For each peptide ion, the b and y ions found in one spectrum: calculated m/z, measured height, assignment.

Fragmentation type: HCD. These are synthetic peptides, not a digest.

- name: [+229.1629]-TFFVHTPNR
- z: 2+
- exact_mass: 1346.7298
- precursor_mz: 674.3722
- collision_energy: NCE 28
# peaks
mass=175.119, height=78 "y1"
mass=331.218, height=58 "b1"
mass=386.215, height=64 "y3"
mass=478.286, height=61 "b2"
mass=481.768, height=22 "b6²⁺"
mass=487.262, height=53 "y4"
mass=624.321, height=72 "y5"
mass=625.355, height=72 "b3"
mass=723.390, height=39 "y6"
mass=724.423, height=100 "b4"
mass=861.482, height=72 "b5"
mass=870.458, height=56 "y7"
mass=962.530, height=83 "b6"
mass=1017.526, height=64 "y8"
mass=1173.625, height=31 "b8"

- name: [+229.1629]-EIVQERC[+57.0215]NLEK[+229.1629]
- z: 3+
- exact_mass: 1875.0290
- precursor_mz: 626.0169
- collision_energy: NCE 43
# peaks
mass=359.213, height=100 "b1"
mass=376.276, height=76 "y1"
mass=472.297, height=99 "b2"
mass=492.787, height=12 "b6²⁺"
mass=505.318, height=60 "y2"
mass=524.792, height=18 "y6²⁺"
mass=571.365, height=96 "b3"
mass=618.402, height=26 "y3"
mass=629.824, height=20 "b8²⁺"
mass=686.366, height=10 "b9²⁺"
mass=699.424, height=46 "b4"
mass=702.877, height=11 "y9²⁺"
mass=732.445, height=16 "y4"
mass=750.888, height=9 "b10²⁺"
mass=759.419, height=19 "y10²⁺"
mass=828.466, height=25 "b5"
mass=892.476, height=19 "y5"

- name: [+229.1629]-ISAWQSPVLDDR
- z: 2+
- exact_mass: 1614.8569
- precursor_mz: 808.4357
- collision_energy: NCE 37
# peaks
mass=175.119, height=67 "y1"
mass=290.146, height=100 "y2"
mass=343.254, height=37 "b1"
mass=405.173, height=6 "y3"
mass=430.286, height=28 "b2"
mass=501.323, height=34 "b3"
mass=518.257, height=3 "y4"
mass=687.403, height=23 "b4"
mass=714.378, height=12 "y6"
mass=801.410, height=12 "y7"
mass=815.461, height=28 "b5"
mass=902.493, height=25 "b6"
mass=929.469, height=7 "y8"
mass=999.546, height=2 "b7"
mass=1098.615, height=7 "b8"
mass=1115.548, height=12 "y9"
mass=1186.585, height=8 "y10"
mass=1211.699, height=2 "b9"
mass=1273.617, height=28 "y11"
mass=1326.725, height=10 "b10"
mass=1441.752, height=7 "b11"

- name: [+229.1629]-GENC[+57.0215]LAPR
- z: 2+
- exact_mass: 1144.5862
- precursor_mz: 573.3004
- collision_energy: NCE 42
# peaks
mass=175.119, height=58 "y1"
mass=272.172, height=40 "y2"
mass=287.192, height=16 "b1"
mass=343.209, height=15 "y3"
mass=416.234, height=26 "b2"
mass=456.293, height=5 "y4"
mass=530.277, height=36 "b3"
mass=616.324, height=11 "y5"
mass=690.308, height=100 "b4"
mass=730.366, height=26 "y6"
mass=803.392, height=51 "b5"
mass=859.409, height=14 "y7"
mass=874.429, height=39 "b6"

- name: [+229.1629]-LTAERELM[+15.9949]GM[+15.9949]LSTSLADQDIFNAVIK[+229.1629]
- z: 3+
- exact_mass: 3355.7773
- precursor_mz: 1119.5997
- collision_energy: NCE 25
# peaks
mass=343.254, height=9 "b1"
mass=376.276, height=98 "y1"
mass=489.360, height=86 "y2"
mass=588.428, height=49 "y3"
mass=644.382, height=7 "b4"
mass=659.465, height=37 "y4"
mass=696.390, height=7 "y10²⁺"
mass=753.897, height=7 "b11²⁺"
mass=773.508, height=47 "y5"
mass=797.413, height=12 "b12²⁺"
mass=847.936, height=14 "b13²⁺"
mass=891.452, height=19 "b14²⁺"
mass=920.577, height=79 "y6"
mass=926.007, height=7 "y15²⁺"
mass=947.994, height=30 "b15²⁺"
mass=983.513, height=53 "b16²⁺"
mass=1033.661, height=47 "y7"
mass=1041.026, height=100 "b17²⁺"
mass=1084.577, height=47 "y18²⁺"
mass=1148.688, height=30 "y8"
mass=1162.569, height=74 "b19²⁺"
mass=1189.645, height=7 "b8"
mass=1219.111, height=56 "b20²⁺"
mass=1276.746, height=63 "y9"
mass=1292.645, height=35 "b21²⁺"
mass=1385.185, height=26 "b23²⁺"
mass=1391.773, height=35 "y10"
mass=1434.720, height=33 "b24²⁺"
mass=1462.810, height=26 "y11"
mass=1491.262, height=21 "b25²⁺"
mass=1507.772, height=9 "y25²⁺"
mass=1662.926, height=7 "y13"